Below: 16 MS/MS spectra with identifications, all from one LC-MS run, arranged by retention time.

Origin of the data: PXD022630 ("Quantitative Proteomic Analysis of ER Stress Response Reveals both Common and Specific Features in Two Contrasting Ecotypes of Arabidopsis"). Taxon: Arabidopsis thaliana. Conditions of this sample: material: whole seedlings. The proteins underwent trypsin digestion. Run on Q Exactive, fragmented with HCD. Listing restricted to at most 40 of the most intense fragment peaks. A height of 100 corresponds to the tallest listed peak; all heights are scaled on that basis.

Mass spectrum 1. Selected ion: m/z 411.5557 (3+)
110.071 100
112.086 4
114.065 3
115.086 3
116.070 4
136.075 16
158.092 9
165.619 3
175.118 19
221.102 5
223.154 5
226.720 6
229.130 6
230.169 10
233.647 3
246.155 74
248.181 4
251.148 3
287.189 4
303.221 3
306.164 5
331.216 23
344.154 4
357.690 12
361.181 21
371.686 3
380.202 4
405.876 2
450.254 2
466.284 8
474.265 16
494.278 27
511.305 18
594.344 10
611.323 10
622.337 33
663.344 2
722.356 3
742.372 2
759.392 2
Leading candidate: [TMT6plex]-TYQHIDAR [almost certain]
Explained peaks: Imm-H 110.071, y2 246.155, b3 622.337, b2 494.278, b1 331.216, y3 361.181, y1 175.118, y4 474.265, Imm-Y 136.075, whole tag 230.169, a3 594.344, y5 611.323, y1-17 158.092, a2 466.284, y2-17 229.130, int(HI-28) 223.154, y5^2 306.164, b4^2 380.202, y3-17 344.154, Imm-R-17 112.086, a1 303.221, b4-17^2 371.686, int(HI) 251.148, y6-17 722.356, b4-17 742.372, b4 759.392, p-17^3 405.876

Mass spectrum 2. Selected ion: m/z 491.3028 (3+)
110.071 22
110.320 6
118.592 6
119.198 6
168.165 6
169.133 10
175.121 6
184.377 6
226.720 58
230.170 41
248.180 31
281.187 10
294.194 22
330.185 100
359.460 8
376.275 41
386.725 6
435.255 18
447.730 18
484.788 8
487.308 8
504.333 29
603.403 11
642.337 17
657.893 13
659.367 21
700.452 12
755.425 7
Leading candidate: [TMT6plex]-RTGDLPVQK[TMT6plex] [almost certain]
Explained peaks: b4^2 330.185, y1 376.275, whole tag 230.170, y2 504.333, b4 659.367, b6^2 435.255, b4-17 642.337, y4 700.452, y3 603.403, b7^2 484.788, b2 487.308, b5-17 755.425, b5^2 386.725

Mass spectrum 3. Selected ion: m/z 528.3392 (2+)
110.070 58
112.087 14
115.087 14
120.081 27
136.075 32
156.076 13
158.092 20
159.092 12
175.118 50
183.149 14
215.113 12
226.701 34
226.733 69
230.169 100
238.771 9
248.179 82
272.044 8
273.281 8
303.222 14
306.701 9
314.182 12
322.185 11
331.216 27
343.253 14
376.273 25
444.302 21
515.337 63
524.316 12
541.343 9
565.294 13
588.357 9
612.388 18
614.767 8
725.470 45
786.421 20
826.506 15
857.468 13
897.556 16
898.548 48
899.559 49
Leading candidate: [TMT6plex]-TIAPIVGR [almost certain]
Explained peaks: whole tag 230.169, b3 515.337, y1 175.118, b5 725.470, b1 331.216, b2 444.302, y1-17 158.092, b4 612.388, a1 303.222, Imm-R-17 112.087, y2-17 215.113, y5-17 524.316, y3-17 314.182, y5 541.343

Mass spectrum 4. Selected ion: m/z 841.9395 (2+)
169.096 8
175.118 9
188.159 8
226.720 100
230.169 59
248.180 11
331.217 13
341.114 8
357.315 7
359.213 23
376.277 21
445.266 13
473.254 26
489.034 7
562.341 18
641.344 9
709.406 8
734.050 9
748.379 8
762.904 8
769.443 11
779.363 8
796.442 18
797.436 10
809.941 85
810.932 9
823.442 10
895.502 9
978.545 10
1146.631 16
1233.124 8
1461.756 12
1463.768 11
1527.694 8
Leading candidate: [TMT6plex]-ENPAM[Oxidation]VSFGEK[TMT6plex] [almost certain]
Explained peaks: p-64^2 809.941, whole tag 230.169, b2 473.254, b1 359.213, y1 376.277, y3 562.341, y5 796.442, y9-64 1146.631, a2 445.266, a1 331.217, y7-64 978.545, b6-64 823.442, y5 13C 797.436, y6 895.502, b4 641.344, y4 709.406

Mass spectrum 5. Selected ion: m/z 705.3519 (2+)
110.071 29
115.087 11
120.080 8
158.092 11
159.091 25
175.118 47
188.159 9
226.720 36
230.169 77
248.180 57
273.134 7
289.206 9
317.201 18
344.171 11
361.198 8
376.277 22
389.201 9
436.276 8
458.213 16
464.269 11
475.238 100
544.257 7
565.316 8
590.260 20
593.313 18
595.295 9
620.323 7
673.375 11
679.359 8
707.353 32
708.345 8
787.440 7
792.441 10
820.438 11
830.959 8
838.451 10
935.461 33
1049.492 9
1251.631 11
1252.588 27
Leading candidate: [TMT6plex]-SFEDLNNWR [almost certain]
Explained peaks: y3 475.238, whole tag 230.169, y1 175.118, b6 935.461, Imm-W 159.091, b3 593.313, b1 317.201, y3-17 458.213, y1-17 158.092, b2 464.269, y2-17 344.171, b7 1049.492, a1 289.206, a3 565.316, b4 708.345, Imm-F 120.080, a2 436.276, y2 361.198

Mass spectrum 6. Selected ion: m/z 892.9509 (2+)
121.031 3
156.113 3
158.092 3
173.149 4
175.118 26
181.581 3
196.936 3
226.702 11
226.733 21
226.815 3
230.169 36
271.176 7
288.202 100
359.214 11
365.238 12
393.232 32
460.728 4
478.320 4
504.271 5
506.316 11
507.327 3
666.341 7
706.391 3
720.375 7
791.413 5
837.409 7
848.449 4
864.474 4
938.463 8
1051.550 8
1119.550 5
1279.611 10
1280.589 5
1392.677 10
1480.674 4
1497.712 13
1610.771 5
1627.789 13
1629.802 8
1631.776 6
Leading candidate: [TMT6plex]-YIC[Carbamidomethyl]GNTLTETDIR [almost certain]
Explained peaks: y2 288.202, whole tag 230.169, b1 393.232, y1 175.118, b11 1497.712, a1 365.238, b2 506.316, y12 1392.677, y11 1279.611, b6 938.463, b7 1051.550, y2-17 271.176, b3 666.341, b5 837.409, y4 504.271, b12 1610.771, y10 1119.550, b11-17 1480.674, a2 478.320, y1-17 158.092, b2 13C 507.327

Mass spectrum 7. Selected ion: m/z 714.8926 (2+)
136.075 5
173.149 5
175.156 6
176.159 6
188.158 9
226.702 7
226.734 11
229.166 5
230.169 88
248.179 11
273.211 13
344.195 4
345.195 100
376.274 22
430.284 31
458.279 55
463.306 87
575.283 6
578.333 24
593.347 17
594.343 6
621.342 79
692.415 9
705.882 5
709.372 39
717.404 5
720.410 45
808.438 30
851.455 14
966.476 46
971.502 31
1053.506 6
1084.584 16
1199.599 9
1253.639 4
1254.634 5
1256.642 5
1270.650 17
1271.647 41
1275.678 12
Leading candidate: [TMT6plex]-DIYVMDSK[TMT6plex] [almost certain]
Explained peaks: b1 345.195, whole tag 230.169, y2 463.306, b3 621.342, b2 458.279, b6 966.476, b4 720.410, y4 709.372, y6 971.502, a2 430.284, y5 808.438, y3 578.333, y1 376.274, a3 593.347, y7 1084.584, b5 851.455, a4 692.415, b7 1053.506, a3 13C 594.343, p-18^2 705.882, Imm-Y 136.075

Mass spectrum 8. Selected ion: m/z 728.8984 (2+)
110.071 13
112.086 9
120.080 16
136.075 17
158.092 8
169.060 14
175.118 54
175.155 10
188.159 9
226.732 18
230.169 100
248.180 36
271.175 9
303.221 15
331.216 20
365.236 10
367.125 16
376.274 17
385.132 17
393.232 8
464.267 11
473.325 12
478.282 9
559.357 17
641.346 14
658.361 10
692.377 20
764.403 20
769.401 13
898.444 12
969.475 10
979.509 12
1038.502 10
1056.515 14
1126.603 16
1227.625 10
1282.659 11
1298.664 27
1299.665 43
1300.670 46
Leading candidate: [TMT6plex]-TFYQEASLLR [almost certain]
Explained peaks: whole tag 230.169, y1 175.118, b1 331.216, y5 559.357, Imm-Y 136.075, Imm-F 120.080, a1 303.221, b3 641.346, b7 1056.515, b4 769.401, b5 898.444, y8 979.509, b9 1282.659, b7-18 1038.502, b6 969.475, b2 478.282, Imm-R-17 112.086, y2-17 271.175, y1-17 158.092

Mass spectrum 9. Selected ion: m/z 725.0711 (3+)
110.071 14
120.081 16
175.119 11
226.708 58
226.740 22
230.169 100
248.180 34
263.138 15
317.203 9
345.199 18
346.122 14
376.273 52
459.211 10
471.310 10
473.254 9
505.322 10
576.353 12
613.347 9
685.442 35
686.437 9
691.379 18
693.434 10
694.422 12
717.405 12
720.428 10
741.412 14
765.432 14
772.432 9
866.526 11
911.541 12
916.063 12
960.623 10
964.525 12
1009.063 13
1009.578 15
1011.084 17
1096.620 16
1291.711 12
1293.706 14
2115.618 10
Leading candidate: [TMT6plex]-LQITPEQGLTTADAEK[TMT6plex] [almost certain]
Explained peaks: whole tag 230.169, y1 376.273, b4 685.442, y4 691.379, b8 1096.620, b10-17 1293.706, b6 911.541, y3 576.353, y7 964.525, b2 471.310, y2 505.322, b4 13C 686.437

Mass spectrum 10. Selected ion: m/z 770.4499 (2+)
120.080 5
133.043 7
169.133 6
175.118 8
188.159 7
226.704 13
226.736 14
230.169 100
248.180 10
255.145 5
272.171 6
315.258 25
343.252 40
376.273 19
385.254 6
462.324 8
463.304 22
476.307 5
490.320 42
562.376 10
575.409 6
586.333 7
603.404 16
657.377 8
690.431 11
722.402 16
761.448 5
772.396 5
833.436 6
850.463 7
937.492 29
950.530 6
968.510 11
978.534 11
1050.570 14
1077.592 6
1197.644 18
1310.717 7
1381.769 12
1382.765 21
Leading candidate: [TMT6plex]-LFISQC[Carbamidomethyl]VSK[TMT6plex] [almost certain]
Explained peaks: whole tag 230.169, b2 490.320, b1 343.252, y6 937.492, a1 315.258, y2 463.304, y1 376.273, y8 1197.644, b3 603.404, y4 722.402, y7 1050.570, b4 690.431, b6 978.534, y3 562.376, a2 462.324, Imm-C(cam) 133.043, y5 850.463, a6 950.530, b7 1077.592, y5-17 833.436, a3 575.409, Imm-F 120.080, p-18^2 761.448

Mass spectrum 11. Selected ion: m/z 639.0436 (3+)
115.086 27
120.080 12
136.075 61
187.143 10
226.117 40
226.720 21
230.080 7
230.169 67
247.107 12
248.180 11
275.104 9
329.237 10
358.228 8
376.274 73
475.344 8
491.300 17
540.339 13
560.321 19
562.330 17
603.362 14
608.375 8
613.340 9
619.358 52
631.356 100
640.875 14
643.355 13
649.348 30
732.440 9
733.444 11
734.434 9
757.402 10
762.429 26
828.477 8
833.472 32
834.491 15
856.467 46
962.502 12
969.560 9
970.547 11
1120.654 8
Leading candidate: [TMT6plex]-VSGSAPQLITIGADK[TMT6plex] [almost certain]
Explained peaks: b5 631.356, y1 376.274, whole tag 230.169, y4 619.358, b7 856.467, int(PQ) 226.117, b4 560.321, y2 491.300, a5 603.362, b8 13C 970.547, b1 329.237, b8 969.560, y5 732.440, a7 828.477

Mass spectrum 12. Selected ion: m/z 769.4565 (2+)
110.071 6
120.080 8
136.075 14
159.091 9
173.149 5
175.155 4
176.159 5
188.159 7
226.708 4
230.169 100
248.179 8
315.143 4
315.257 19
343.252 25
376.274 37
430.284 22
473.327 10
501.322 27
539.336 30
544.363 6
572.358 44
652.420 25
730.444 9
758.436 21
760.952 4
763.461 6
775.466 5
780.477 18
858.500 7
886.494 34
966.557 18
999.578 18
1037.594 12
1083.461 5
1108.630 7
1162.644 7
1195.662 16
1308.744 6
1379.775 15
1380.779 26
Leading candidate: [TMT6plex]-LSAAWQLYK[TMT6plex] [almost certain]
Explained peaks: whole tag 230.169, b4 572.358, y1 376.274, b6 886.494, y2 539.336, b3 501.322, y3 652.420, b1 343.252, b2 430.284, b5 758.436, a1 315.257, y5 966.557, y4 780.477, b7 999.578, y8 1195.662, Imm-Y 136.075, y6 1037.594, a3 473.327, a5 730.444, Imm-W 159.091, b8 1162.644, a6 858.500, y7 1108.630, a4 544.363, int(WQ) 315.143

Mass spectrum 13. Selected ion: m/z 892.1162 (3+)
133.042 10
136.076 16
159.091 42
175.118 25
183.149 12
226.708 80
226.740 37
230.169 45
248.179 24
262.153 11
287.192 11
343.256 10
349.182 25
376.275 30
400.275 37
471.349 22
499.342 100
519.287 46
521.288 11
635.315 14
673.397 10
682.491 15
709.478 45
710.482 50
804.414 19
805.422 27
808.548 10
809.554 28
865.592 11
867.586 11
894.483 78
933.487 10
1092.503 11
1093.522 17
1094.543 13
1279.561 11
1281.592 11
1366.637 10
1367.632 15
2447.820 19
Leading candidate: [TMT6plex]-GLVPLVGSNNESWC[Carbamidomethyl]QGLDGLSSR [almost certain]
Explained peaks: b3 499.342, y5 519.287, b5 709.478, whole tag 230.169, Imm-W 159.091, b2 400.275, y3 349.182, y1 175.118, a3 471.349, y8 804.414, y10 1092.503, b1 287.192, y2 262.153, b6 808.548, Imm-C(cam) 133.042

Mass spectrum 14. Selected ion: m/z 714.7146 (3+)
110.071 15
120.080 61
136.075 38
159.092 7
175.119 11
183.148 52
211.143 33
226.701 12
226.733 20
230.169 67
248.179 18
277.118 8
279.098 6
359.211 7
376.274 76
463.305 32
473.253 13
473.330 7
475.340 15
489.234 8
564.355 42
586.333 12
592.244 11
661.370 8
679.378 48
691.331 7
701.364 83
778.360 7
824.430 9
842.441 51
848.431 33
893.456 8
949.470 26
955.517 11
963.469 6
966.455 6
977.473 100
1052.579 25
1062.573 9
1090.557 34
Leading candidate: [TMT6plex]-ENLDFELPLYDTSK[TMT6plex] [almost certain]
Explained peaks: b6 977.473, b4 701.364, y1 376.274, whole tag 230.169, Imm-F 120.080, int(LP-28) 183.148, y5 842.441, y4 679.378, y3 564.355, Imm-Y 136.075, b7 1090.557, b5 848.431, int(LP) 211.143, y2 463.305, a6 949.470, y7 1052.579, b2 473.253, b3 586.333, y6 955.517, a7 1062.573, y5-18 824.430, y4-18 661.370, int(PLYD) 489.234, int(FE) 277.118, b1 359.211, int(YD) 279.098

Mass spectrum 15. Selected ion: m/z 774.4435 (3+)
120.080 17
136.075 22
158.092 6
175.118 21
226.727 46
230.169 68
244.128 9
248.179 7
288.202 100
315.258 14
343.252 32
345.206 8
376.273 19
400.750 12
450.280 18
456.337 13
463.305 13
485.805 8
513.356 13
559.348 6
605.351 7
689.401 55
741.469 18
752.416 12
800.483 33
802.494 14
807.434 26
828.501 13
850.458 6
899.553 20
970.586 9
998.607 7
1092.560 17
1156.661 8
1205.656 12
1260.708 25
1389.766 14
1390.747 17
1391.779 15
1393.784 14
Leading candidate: [TMT6plex]-VVMLGAVAGEYSLLPESK[TMT6plex] [almost certain]
Explained peaks: whole tag 230.169, y4 689.401, b6 800.483, Imm-Y 136.075, b7 899.553, y1 376.273, y5 802.494, y2 463.305, y12-18^2 752.416, b8 970.586, b10 1156.661, y4^2 345.206, b3 559.348

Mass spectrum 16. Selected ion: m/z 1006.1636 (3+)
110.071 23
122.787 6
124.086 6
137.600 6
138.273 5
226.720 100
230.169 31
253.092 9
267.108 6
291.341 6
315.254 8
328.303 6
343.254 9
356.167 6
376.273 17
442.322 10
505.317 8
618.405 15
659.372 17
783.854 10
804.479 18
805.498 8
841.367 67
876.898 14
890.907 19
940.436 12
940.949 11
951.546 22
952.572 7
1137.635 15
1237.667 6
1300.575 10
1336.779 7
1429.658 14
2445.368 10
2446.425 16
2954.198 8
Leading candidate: [TMT6plex]-IVGC[Carbamidomethyl]PGGEGEDEHDVVWFWLEK[TMT6plex] [almost certain]
Explained peaks: b14^2 841.367, whole tag 230.169, Imm-H 110.071, y5 951.546, b15^2 890.907, y4 804.479, b4 659.372, y1 376.273, y6 1137.635, y3 618.405, b12 1429.658, b16^2 940.436, b16^2 13C 940.949, b2 442.322, b13^2 783.854, b1 343.254, int(HD) 253.092, y2 505.317, a1 315.254, int(EH) 267.108